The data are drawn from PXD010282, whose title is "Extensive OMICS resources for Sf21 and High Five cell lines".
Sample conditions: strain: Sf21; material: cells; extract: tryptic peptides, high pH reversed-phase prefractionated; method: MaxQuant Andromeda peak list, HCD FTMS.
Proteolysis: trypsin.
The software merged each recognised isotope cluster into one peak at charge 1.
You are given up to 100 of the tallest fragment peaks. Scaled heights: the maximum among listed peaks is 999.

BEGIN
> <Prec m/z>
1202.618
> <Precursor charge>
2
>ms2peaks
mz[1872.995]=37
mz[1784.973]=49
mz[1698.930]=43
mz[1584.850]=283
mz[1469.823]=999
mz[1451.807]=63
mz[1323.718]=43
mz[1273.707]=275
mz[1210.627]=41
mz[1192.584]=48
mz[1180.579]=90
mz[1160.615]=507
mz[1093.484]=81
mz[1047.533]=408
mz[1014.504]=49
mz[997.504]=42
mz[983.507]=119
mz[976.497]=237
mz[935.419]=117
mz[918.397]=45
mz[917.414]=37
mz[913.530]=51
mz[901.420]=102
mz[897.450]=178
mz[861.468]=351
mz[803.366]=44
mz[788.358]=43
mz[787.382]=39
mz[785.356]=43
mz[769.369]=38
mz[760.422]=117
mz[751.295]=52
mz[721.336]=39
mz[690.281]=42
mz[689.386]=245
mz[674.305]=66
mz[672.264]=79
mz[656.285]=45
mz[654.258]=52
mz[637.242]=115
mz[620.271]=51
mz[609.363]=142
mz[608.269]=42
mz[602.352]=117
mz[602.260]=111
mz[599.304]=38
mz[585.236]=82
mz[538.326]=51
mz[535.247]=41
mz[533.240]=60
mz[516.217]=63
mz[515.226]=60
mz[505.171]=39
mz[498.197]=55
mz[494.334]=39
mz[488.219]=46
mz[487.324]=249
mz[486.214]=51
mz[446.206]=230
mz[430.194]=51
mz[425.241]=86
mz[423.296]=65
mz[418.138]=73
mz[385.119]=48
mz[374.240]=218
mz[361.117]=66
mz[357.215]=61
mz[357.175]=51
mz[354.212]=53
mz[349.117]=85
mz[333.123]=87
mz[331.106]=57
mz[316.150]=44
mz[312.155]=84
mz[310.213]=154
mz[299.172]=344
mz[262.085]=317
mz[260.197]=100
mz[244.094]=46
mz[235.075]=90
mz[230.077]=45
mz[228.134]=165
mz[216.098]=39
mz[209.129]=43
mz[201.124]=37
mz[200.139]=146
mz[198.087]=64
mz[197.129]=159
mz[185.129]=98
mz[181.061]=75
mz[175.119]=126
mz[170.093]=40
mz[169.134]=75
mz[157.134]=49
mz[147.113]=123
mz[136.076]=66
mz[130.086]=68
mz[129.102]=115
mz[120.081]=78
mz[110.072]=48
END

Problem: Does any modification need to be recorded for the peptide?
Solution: Yes, report oxidation on M4.

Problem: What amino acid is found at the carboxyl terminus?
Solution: K, that is, lysine.

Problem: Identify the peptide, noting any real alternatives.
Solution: LANM(+15.99)SSSLDPVILADTASDLNIK, probability 99%

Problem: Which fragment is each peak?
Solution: y1 147.11; y2 260.20; y3 374.24; y4 487.32; y5 602.35; y6 689.39; y7 760.42; y8 861.47; y9 976.50; y10 1047.53; y11 1160.62; y12 1273.71; y14 1469.82; y15 1584.85; y17 1784.97; b2 185.13; b3 299.17; b4 446.21; b5 533.24; b6 620.27; b9 935.42; y1-H2O 129.10; y1-NH3 130.09; y3-NH3 357.22; y14-H2O 1451.81; b5-H2O 515.23; b5-NH3 516.22; b6-H2O 602.26; b7-NH3 690.28; b8-NH3 803.37; b9-NH3 918.40; a2 157.13; int. PV-CO 169.13; int. PV 197.13; int. LN-CO 200.14; int. SL 201.12; int. LN 228.13; int. M(+15.99)S 235.08; int. NM(+15.99) 262.09; int. PVI 310.21; int. DPV 312.16; int. SLD 316.15; int. NM(+15.99)S-H2O 331.11; int. ANM(+15.99) 333.12; int. NM(+15.99)S 349.12; int. PVIL 423.30; int. LDPV 425.24; int. SDLN 430.19; int. PVILA 494.33; int. PVILAD 609.36

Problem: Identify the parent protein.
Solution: Ubiquitin-like modifier-activating enzyme ATG7 (SFRICE_010566, A0A2H1WH22, Spodoptera frugiperda), residues 309 to 331; number of other genes with the same peptide: 2.

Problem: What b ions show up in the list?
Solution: b2, b3, b4, b5, b6 and b9.